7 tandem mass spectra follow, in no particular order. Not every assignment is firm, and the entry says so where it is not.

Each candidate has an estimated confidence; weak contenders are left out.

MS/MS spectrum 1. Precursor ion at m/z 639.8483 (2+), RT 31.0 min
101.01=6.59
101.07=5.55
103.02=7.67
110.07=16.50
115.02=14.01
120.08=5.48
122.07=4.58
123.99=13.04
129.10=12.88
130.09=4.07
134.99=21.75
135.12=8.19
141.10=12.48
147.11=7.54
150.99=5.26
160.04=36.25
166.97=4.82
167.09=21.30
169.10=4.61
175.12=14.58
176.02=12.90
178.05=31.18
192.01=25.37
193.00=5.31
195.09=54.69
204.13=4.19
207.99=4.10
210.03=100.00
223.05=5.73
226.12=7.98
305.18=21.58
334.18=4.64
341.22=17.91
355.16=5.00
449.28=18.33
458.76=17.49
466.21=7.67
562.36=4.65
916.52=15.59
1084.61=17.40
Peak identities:
mz,ion
195.09,b2
167.09,a2
449.28,y4
458.76,y8²⁺
1084.61,y10
110.07,Imm-H
916.52,y8
135.12,y1-H2O
101.07,Imm-Q
355.16,internal PQE
562.36,y5
Top hit: GHPAPQELPQAK[Label:13C(6)]
Certainty: likely

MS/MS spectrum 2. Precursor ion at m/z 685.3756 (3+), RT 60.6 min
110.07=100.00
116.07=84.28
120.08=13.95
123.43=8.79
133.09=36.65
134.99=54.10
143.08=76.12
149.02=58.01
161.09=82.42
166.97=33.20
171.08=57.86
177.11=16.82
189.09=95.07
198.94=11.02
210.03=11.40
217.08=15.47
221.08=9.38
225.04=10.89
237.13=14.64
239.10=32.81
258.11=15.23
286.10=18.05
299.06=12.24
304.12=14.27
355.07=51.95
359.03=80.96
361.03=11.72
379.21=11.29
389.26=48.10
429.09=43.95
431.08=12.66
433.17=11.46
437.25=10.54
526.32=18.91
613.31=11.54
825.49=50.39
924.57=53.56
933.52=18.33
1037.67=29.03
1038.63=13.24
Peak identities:
mz,ion
110.07,Imm-H
189.09,b2
161.09,a2
171.08,b2-H2O
924.57,y8
825.49,y7
389.26,y3
1037.67,y9
526.32,y4
933.52,y16²⁺
286.10,internal SES-H2O
217.08,internal SE
258.11,b3-H2O
237.13,internal VH
304.12,internal SES
120.08,Imm-F
379.21,internal IQH
437.25,internal HIVS
Top hit: STSESFIQHIVSLVHHVK[Label:13C(6)]
Certainty: very likely

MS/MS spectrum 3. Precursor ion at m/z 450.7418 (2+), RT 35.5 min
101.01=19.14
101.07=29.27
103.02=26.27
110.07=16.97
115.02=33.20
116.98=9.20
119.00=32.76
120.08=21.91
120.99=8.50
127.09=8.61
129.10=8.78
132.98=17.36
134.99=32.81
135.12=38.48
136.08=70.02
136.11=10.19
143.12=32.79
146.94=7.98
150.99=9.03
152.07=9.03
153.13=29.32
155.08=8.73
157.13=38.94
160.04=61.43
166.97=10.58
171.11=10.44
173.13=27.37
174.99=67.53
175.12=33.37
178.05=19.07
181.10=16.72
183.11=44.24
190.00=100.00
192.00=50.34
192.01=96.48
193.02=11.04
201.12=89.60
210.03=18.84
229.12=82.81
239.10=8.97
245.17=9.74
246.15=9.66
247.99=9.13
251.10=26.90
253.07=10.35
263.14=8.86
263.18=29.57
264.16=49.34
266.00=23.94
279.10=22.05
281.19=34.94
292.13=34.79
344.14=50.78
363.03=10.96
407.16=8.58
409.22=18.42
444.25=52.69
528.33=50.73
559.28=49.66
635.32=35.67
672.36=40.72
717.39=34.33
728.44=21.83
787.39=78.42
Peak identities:
mz,ion
201.12,a2
229.12,b2
787.39,y6
136.08,Imm-Y
444.25,y3
344.14,internal DID
559.28,y4
264.16,y2-NH3
672.36,y5
135.12,y1-H2O
281.19,y2
263.18,y2-H2O
153.13,y1
101.07,Imm-Q
136.11,y1-NH3
407.16,internal DYQ
Top hit: IDIDYQK[Label:13C(6)]
Certainty: near certain

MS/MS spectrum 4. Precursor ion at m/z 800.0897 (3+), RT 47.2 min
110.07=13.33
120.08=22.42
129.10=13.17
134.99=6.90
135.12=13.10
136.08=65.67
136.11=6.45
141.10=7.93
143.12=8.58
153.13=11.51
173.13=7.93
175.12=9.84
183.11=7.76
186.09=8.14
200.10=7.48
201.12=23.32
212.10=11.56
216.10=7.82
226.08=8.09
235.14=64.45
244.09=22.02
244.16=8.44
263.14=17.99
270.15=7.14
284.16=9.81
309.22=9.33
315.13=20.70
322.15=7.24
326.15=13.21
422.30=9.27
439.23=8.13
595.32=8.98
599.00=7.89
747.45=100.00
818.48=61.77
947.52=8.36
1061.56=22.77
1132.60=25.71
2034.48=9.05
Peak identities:
mz,ion
747.45,y7
136.08,Imm-Y
235.14,a2
818.48,y8
1132.60,y11
201.12,internal LS
1061.56,y10
244.09,internal NE
315.13,internal ANE
263.14,b2
326.15,internal PNN
135.12,y1-H2O
212.10,internal PN
153.13,y1
309.22,y3
422.30,y4
947.52,y9
186.09,internal AN
226.08,internal NE-H2O
173.13,internal LS-CO
216.10,internal SQ
183.11,internal LS-H2O
136.11,y1-NH3
Top hit: VYSQSTLSLSTVANEAPNNLGVK[Label:13C(6)]
Certainty: very likely

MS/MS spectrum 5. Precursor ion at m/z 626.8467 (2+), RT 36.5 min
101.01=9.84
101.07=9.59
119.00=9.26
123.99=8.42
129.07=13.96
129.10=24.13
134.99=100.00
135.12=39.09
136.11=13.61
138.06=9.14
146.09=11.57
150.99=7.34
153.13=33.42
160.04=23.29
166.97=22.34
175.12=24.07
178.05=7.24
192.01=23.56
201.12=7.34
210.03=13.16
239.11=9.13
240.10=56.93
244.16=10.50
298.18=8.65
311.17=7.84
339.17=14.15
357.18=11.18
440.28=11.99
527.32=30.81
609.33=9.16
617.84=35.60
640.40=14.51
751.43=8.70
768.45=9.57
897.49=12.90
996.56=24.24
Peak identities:
mz,ion
240.10,b2-NH3
135.12,y1-H2O
617.84,precursor-H2O²⁺
153.13,y1
527.32,y5
996.56,y9
640.40,y6
339.17,b3-NH3
136.11,y1-NH3
897.49,y8
440.28,y4
357.18,internal QVE
101.07,a1
768.45,y7
239.11,b2-H2O
751.43,y7-NH3
201.12,internal LS
Top hit: QQVEQLSSSLK[Label:13C(6)]
Certainty: near certain

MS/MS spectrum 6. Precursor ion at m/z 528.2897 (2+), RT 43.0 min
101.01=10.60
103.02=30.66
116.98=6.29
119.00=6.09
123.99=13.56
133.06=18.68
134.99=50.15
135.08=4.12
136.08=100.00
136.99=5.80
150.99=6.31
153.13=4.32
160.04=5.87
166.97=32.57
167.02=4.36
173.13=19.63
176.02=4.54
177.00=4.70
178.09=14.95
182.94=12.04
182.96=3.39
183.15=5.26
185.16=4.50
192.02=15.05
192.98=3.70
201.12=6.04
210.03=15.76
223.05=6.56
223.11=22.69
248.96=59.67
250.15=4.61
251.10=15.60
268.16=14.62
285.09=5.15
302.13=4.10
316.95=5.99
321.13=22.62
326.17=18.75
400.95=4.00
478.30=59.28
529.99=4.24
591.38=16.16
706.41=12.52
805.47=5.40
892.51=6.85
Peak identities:
mz,ion
136.08,Imm-Y
478.30,y4
223.11,a2
326.17,internal DIP
591.38,y5
251.10,b2
268.16,y2
706.41,y6
892.51,y8
805.47,y7
153.13,y1
302.13,internal SVD
Top hit: YSVDIPLDK[Label:13C(6)]
Certainty: near certain

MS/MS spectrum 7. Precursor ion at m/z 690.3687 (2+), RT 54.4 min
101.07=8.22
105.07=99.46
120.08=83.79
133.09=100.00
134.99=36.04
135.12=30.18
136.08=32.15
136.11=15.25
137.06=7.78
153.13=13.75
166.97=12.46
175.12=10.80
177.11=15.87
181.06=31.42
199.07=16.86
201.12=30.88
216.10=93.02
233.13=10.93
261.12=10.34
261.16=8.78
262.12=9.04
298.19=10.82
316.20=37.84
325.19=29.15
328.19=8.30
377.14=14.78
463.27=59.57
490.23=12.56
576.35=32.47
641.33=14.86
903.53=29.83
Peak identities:
mz,ion
216.10,b2
120.08,Imm-F
463.27,y3
316.20,y2
576.35,y4
136.08,Imm-Y
135.12,y1-H2O
903.53,y7
199.07,b2-NH3
136.11,y1-NH3
377.14,internal NFD
153.13,y1
490.23,internal NFDL
298.19,y2-H2O
262.12,internal NF
261.16,internal IF
328.19,internal DLV
101.07,Imm-Q
Top hit: SQNFDLVIFYK[Label:13C(6)]
Certainty: near certain

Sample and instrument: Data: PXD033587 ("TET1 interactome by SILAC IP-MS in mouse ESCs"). The sample was prepared from Mus musculus. The study asks whether TET1 has catalytic activity-independent functions at bivalent genes in mouse embryonic stem cells by mapping its protein interactome. FLAG-tagged TET1 immunoprecipitates were compared with empty-vector immunoprecipitates by SILAC, in two label-swapped biological replicates. Recorded for this sample: material: embryonic stem cells; silac mix: Tet1 FLAG IP (light) vs empty vector IP (heavy). The digesting enzyme was trypsin. The measurements used LTQ Orbitrap Velos as the mass spectrometer and HCD for fragmentation.